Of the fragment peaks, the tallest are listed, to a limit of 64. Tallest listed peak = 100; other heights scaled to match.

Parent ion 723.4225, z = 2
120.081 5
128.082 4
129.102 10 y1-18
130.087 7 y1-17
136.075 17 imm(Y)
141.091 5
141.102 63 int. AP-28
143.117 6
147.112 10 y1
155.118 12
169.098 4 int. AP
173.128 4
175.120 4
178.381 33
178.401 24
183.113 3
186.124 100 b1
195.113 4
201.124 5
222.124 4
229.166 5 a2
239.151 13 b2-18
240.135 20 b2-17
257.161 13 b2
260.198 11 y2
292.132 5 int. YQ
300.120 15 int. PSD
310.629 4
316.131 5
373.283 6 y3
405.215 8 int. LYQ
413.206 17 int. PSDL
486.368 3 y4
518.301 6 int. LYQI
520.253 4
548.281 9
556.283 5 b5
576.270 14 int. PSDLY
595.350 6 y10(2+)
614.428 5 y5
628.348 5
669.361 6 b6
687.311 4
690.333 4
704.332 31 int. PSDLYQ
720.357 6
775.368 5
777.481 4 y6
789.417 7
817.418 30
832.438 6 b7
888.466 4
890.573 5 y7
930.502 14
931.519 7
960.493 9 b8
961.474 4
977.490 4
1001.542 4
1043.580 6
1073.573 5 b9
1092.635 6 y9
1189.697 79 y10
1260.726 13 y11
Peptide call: [Carbamidomethyl]-KAPSDLYQIILK
Est. probability: 75%
Other candidates: K[Carbamidomethyl]APSDLYQIILK (prob. 15%)
The peaks do not settle the modification site.
From protein: Calpain-1 catalytic subunit (CAPN1, P07384); Protein positions: 229-240; Protein's organism: Homo sapiens; Observed mass: 1444.830 Da

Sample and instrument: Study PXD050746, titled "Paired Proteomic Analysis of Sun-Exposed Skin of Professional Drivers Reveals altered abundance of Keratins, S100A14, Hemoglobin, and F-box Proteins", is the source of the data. Source organism: Homo sapiens. Sample details: material: facial skin (microdermabrasion sample). Proteolysis was carried out with trypsin. Instrument and fragmentation method: Orbitrap Fusion Lumos, HCD.